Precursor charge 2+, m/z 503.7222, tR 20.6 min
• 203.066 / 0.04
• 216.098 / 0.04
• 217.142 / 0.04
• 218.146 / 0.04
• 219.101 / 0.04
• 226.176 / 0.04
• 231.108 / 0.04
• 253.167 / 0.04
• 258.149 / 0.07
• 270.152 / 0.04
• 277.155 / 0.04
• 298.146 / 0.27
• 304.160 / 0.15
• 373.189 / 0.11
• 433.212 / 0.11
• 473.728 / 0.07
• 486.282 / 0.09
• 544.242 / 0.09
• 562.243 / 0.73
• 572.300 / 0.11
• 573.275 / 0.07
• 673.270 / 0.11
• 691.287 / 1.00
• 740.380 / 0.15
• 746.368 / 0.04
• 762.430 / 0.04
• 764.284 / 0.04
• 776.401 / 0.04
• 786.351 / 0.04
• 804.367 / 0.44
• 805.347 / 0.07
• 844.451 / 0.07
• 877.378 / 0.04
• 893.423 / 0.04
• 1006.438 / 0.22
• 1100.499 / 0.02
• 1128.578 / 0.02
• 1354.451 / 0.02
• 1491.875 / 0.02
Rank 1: DSLEEEER - very high, 99%
Formula: C39H63N11O20
Calculated mass: 1005.4251 Da
Precursor mass error: +4.7 ppm
Intensity explained: 55%
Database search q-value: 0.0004
Neutral mass: 1005.430 Da
Peak assignments: 203.07 = b2; 304.16 = y2; 544.24 = y4-18; 562.24 = y4; 673.27 = y5-18; 691.29 = y5; 786.35 = y6-18; 804.37 = y6

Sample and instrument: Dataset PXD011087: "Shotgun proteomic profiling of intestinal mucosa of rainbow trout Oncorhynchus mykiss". Sample organism: Oncorhynchus mykiss. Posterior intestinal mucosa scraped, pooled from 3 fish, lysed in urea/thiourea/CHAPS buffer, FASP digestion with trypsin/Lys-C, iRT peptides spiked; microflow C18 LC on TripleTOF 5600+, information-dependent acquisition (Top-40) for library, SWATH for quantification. Sample conditions: material: posterior intestinal mucosa; treatment: Yersinia ruckeri biotype 2 (A7959-11) bath exposure; time: 3 days post exposure; extract: FASP tryptic digest. Proteins were digested with trypsin. Run on TripleTOF 5600.